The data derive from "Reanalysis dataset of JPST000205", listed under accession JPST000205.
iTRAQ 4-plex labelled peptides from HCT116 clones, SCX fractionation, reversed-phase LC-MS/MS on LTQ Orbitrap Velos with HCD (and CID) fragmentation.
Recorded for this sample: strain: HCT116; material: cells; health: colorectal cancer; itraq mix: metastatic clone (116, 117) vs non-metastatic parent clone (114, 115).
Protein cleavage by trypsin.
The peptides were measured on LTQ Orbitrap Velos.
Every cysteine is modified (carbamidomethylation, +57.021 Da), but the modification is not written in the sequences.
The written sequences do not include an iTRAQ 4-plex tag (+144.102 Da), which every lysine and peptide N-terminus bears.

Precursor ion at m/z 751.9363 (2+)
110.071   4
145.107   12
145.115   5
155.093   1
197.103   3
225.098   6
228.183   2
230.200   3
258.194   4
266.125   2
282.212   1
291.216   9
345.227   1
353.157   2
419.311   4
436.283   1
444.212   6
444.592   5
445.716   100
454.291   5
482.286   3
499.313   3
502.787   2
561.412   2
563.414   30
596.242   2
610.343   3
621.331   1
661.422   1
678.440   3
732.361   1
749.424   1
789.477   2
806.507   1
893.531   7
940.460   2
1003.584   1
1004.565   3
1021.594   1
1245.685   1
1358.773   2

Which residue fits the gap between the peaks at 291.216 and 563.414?
Between the peaks lies a gap of 272.198, matching lysine (K) with an iTRAQ 4-plex tag, for which the residue mass is 272.197.

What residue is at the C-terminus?
Lysine, K.

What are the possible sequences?
ISHQSQDKK 99%

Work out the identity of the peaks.
110.071: H immonium, 145.107: tag ion, 230.200: a1, 258.194: b1, 291.216: y1, 345.227: b2, 353.157: internal SHQ, 454.291: a3, 482.286: b3, 502.787: y6-NH3++, 563.414: y2, 610.343: b4, 661.422: y3-NH3, 678.440: y3, 789.477: y4-NH3, 806.507: y4, 893.531: y5, 940.460: b7, 1003.584: y6-H2O, 1004.565: y6-NH3, 1021.594: y6, 1245.685: y8

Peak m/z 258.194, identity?
m/z 258.194: b1, the first residue (I), charge 1+.

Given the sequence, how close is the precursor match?
The theoretical m/z is 751.9362, which gives an error of +0.2 ppm.